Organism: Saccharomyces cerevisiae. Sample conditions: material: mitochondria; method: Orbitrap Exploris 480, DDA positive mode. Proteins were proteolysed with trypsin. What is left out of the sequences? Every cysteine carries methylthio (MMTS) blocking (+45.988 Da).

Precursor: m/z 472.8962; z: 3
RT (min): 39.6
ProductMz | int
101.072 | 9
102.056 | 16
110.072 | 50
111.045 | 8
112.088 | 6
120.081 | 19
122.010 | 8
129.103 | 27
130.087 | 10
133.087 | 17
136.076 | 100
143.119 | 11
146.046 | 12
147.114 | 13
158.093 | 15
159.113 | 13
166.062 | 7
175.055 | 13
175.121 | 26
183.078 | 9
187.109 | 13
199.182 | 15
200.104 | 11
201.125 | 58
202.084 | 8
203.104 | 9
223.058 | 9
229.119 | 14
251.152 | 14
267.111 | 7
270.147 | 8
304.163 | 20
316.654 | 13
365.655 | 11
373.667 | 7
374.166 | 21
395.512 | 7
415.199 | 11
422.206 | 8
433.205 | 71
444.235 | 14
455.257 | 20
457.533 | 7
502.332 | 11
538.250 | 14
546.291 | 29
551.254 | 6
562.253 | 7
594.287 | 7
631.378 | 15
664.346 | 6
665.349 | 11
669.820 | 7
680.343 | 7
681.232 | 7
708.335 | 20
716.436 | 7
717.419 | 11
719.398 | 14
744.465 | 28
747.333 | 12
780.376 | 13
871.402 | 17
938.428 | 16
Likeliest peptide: DLIHDNYIEER
Match probability: 0.99
Modifications: none; Formula: C61H93N17O22; Matched intensity: 49%; Bonds covered: 9 of 10; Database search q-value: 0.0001; Measured neutral mass: 1415.667 Da
Explained peaks: 136.08: imm Y | 433.21: y3 | 201.13: a2 | 110.07: imm H | 546.29: y4 | 175.12: y1 | 708.34: b6 | 304.16: y2 | 871.40: b7 | 938.43: y7 | 102.06: imm E | 158.09: y1-NH3 | 229.12: b2 | 251.15: internal IH | 538.25: y8 2+ | 415.20: y3-H2O | 594.29: b5 | 680.34: a6 | 112.09: imm R-NH3